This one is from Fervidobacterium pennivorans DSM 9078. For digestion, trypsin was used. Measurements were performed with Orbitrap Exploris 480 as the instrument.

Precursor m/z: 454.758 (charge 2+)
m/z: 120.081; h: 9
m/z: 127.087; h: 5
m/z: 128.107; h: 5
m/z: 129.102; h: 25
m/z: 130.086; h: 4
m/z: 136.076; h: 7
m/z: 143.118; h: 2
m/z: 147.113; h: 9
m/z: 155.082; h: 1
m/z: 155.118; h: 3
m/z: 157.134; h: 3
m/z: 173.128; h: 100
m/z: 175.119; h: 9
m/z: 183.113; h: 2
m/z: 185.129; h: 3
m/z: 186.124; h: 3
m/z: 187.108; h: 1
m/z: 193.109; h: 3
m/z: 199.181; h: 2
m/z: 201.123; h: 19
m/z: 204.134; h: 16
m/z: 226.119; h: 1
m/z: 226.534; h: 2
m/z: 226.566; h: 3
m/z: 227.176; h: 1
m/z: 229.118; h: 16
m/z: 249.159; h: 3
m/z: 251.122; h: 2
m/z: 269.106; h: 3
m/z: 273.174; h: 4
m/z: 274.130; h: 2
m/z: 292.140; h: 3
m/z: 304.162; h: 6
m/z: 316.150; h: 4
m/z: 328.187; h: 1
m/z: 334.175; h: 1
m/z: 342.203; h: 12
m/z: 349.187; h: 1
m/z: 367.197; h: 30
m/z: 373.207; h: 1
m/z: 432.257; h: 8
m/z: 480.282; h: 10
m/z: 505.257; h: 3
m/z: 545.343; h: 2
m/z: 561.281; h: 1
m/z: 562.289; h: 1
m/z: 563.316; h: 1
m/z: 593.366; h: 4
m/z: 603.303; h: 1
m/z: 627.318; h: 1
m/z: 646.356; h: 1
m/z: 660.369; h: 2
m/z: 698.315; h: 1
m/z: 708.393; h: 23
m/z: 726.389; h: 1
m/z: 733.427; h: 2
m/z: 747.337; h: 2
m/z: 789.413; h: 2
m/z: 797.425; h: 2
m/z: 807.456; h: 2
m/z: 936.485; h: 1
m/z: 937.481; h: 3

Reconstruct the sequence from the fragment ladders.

The precursor appears at m/z 454.758 with charge 2+; its neutral mass is 907.501 Da.

Start at 19.018 (water plus a proton) and follow the y series from the C-terminus:
y1 147.113: +128.095 = K
y2 204.134: +57.021 = G
y3 367.197: +163.063 = Y
y4 480.282: +113.085 = L/I
y5 593.366: +113.084 = L/I
y6 708.393: +115.027 = D
y7 807.456: +99.063 = V
Taking the last y ion from MH+ leaves 101.05 = T

b fragments, read from the N-terminus, starting with one proton (1.007):
b2 201.123: +200.116 = a gap that fits L/I + S, or T + V (order open)
b3 316.150: +115.027 = D

Matched peptide: TVDIIYGK. Calculated mass: 907.501 Da. Note that the steps do not separate L from I.

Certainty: 0.99
Marked peaks:
129.102 → y1-18
130.086 → y1-17
136.076 → Imm-Y
147.113 → y1
173.128 → a2
183.113 → b2-18
186.124 → y2-18
187.108 → y2-17
199.181 → internal-II-28
201.123 → b2
204.134 → y2
227.176 → internal-II
229.118 → internal-DI
316.150 → b3
328.187 → internal-VDI
334.175 → internal-IYG
342.203 → internal-DII
349.187 → y3-18
367.197 → y3
480.282 → y4
593.366 → y5
708.393 → y6
807.456 → y7